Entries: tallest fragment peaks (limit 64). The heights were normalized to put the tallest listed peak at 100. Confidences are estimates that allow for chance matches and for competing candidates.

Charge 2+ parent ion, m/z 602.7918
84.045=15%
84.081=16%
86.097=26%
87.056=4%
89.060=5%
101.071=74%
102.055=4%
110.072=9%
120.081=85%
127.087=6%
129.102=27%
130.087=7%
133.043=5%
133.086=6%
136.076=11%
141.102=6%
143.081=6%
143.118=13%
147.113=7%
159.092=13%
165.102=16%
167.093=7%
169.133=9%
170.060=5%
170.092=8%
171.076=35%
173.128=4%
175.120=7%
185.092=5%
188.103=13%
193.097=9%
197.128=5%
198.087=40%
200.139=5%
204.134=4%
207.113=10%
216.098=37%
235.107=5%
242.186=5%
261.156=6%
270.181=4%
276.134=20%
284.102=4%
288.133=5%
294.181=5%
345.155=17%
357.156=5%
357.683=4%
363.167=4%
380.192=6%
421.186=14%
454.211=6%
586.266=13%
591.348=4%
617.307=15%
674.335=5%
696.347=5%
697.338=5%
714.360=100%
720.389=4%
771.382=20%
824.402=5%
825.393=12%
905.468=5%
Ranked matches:
#1 (cam)-ASFQPPVC(cam)NK | 0.70
#2 none of these | 0.30
Measured neutral mass: 1203.569 Da
Fragment matches: Q-NH3 immonium (84.05), K-NH3 immonium (84.08), N immonium (87.06), a1 (101.07), F immonium (120.08), y1-H2O (129.10), y1-NH3 (130.09), C(cam) immonium (133.04), y1 (147.11), int PV-CO (169.13), a2 (188.10), int PV (197.13), b2-H2O (198.09), int SF-CO (207.11), b2 (216.10), int SF (235.11), y2 (261.16), int FQ (276.13), int PPV (294.18), b3-H2O (345.16), y6²⁺ (357.68), b3 (363.17), y3 (421.19), int PPVC(cam) (454.21), y5 (617.31), y6-NH3 (697.34), y6 (714.36), y7-NH3 (825.39)

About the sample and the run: Proteolysis was carried out with trypsin. Fragment ions were generated by HCD.